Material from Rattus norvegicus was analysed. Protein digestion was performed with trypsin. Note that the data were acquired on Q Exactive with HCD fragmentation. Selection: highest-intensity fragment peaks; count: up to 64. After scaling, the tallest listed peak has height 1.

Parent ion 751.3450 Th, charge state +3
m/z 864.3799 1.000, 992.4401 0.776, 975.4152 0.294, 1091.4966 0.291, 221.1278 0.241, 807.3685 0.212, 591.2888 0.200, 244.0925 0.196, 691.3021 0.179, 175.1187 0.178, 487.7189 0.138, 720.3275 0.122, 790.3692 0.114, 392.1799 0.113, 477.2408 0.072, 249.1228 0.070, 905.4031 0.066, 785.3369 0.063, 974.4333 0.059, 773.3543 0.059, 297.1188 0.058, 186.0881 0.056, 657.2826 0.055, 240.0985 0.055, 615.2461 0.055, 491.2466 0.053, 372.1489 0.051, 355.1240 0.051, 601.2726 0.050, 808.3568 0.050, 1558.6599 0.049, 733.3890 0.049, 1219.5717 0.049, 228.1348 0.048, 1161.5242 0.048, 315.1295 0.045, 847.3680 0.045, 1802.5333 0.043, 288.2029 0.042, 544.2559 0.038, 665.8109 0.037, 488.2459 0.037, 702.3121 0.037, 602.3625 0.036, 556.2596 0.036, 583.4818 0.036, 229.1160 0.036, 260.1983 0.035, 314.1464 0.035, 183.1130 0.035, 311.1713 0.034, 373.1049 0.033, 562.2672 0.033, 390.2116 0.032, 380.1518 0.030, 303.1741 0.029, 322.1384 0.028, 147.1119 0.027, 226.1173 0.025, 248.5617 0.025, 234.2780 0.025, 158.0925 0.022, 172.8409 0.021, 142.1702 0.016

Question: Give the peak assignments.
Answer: 158.0925 [y1-NH3], 175.1187 [y1], 186.0881 [int. QG], 221.1278 [a2], 228.1348 [int. QV], 244.0925 [int. DQ], 249.1228 [b2], 297.1188 [int. GQE-H2O], 303.1741 [y2], 314.1464 [int. QGQ], 315.1295 [int. GQE], 372.1489 [int. DQQ], 390.2116 [y3], 477.2408 [y4], 487.7189 [y9-H2O(2+)], 544.2559 [b5-H2O], 562.2672 [b5], 591.2888 [y5], 601.2726 [y11-H2O(2+)], 665.8109 [y12-NH3(2+)], 691.3021 [b6], 702.3121 [y6-H2O], 720.3275 [y6], 773.3543 [b7-NH3], 790.3692 [b7], 807.3685 [y7], 847.3680 [y8-NH3], 864.3799 [y8], 905.4031 [b8], 974.4333 [y9-H2O], 975.4152 [y9-NH3], 992.4401 [y9], 1091.4966 [y10], 1161.5242 [b10], 1219.5717 [y11]

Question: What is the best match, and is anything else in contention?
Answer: TFQGQEVDQQVQGSENSSQR
Probability correct: 0.99

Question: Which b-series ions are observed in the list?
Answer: b2, b5, b6, b7, b8 and b10.

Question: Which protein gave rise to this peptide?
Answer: Marker of proliferation Ki-67 (Mki67, D4A0Y6), residues 851 to 870 (shared; other genes: 1).